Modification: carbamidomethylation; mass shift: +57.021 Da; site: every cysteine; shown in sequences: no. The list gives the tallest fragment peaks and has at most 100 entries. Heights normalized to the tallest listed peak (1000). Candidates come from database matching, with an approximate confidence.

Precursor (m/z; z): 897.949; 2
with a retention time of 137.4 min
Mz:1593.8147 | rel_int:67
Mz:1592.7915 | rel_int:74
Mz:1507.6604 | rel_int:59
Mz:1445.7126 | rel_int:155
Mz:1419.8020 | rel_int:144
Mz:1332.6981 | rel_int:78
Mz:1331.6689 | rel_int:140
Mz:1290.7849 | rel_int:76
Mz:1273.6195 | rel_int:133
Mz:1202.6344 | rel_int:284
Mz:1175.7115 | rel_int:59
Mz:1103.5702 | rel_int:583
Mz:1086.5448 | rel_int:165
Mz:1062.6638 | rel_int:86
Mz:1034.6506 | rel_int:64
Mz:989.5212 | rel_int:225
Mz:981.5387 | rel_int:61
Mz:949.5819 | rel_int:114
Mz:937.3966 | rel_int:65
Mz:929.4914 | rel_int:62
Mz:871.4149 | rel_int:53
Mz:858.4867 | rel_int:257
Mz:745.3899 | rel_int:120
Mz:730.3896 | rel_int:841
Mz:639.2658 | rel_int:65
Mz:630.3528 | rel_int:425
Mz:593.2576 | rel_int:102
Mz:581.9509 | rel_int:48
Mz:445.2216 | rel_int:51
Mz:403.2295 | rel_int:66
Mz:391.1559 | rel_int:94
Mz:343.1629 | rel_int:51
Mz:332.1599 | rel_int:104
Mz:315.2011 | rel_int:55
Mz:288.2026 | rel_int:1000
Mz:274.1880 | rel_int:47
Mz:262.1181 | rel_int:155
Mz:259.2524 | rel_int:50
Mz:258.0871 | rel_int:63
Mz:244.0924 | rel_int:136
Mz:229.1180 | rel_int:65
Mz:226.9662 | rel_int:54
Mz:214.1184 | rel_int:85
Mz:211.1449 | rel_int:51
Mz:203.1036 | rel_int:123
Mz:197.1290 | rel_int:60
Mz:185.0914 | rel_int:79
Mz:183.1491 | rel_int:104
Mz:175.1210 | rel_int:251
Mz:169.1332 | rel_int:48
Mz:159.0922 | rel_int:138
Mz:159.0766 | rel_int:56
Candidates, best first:
1. TTFNEVNMKPVMDLR: high
PTMs: none; Calculated mass: 1793.8804 Da; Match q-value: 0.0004; Neutral mass: 1793.883 Da; Specificity: one end was not made by the enzyme; Residues the ladder does not order: P10-M12
Ions assigned: y1 175.12 | y2 288.20 | y3 403.23 | y6 730.39 | y7 858.49 | y8 989.52 | y9 1103.57 | y10 1202.63 | y11 1331.67 | y12 1445.71 | y13 1592.79 | b2 203.10 | b5 593.26 | b8 937.40 | y9-NH3 1086.54 | b2-H2O 185.09 | b3-H2O 332.16 | int(PV-CO) 169.13 | int(PV) 197.13 | int(VN) 214.12 | int(EV) 229.12 | int(NE) 244.09 | int(FN) 262.12 | int(NEV) 343.16

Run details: Derived from Cupriavidus metallidurans CH34. Sample details: medium: Tris-buffered mineral salt medium with sodium gluconate. Cleaved with trypsin. The measurements used Orbitrap Exploris 480 as the mass spectrometer and HCD for fragmentation.